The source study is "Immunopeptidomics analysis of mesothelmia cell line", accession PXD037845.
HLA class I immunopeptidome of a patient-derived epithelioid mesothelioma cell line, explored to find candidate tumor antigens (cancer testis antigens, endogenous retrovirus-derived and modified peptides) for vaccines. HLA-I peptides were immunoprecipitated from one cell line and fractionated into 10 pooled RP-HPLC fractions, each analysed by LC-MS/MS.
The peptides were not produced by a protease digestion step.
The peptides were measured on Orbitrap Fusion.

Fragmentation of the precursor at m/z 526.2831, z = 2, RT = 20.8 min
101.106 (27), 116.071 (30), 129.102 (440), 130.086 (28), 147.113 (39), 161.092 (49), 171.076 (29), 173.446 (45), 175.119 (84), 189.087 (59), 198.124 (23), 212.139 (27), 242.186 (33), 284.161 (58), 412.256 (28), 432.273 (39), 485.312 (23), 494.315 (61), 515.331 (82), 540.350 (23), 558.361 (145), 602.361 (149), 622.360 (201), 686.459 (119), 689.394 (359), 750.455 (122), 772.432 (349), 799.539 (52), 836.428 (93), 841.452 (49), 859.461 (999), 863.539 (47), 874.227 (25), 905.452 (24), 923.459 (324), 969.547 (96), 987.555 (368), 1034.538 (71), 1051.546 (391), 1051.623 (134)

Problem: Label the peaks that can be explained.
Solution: 101.106 [a1]; 175.119 [y1]; 198.124 [b2-H2O]; 515.331 [y5]; 602.361 [y6]; 689.394 [y7]; 772.432 [y8-CH4SO]; 836.428 [y8]; 859.461 [y9-CH4SO]; 905.452 [y9-H2O]; 923.459 [y9]

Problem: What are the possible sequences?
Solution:
* KSM[+15.9949]SSGGILR [0.99]

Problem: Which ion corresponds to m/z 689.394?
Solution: m/z 689.394 represents y7, namely the last 7 residues (SSGGILR), charge 1+.

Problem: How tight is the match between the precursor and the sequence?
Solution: Against the calculated m/z of 526.2819, the error is +2.3 ppm.

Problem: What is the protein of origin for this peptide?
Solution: Lipopolysaccharide-responsive and beige-like anchor protein (LRBA, P50851), residues 1432 to 1441.